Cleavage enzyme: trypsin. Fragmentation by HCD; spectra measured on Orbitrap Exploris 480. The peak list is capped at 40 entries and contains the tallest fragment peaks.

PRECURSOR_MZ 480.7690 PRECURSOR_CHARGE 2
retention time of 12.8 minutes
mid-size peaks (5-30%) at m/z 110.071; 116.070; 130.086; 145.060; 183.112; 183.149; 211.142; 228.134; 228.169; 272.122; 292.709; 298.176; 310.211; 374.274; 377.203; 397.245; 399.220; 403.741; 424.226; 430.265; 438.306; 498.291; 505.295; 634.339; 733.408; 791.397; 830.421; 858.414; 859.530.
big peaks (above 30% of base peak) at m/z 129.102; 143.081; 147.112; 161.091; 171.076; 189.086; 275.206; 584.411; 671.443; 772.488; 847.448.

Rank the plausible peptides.
#1 INVEKTEK (very strong, 99%)

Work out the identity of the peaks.
y1 at 147.112, y3 at 377.203, y4 at 505.295, y5 at 634.339, y6 at 733.408, y7 at 847.448, y7(2+) at 424.226, b2 at 228.134, y1-H2O at 129.102, y1-NH3 at 130.086, y7-NH3 at 830.421

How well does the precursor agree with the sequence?
Error -5.5 ppm vs. calculated m/z 480.7717.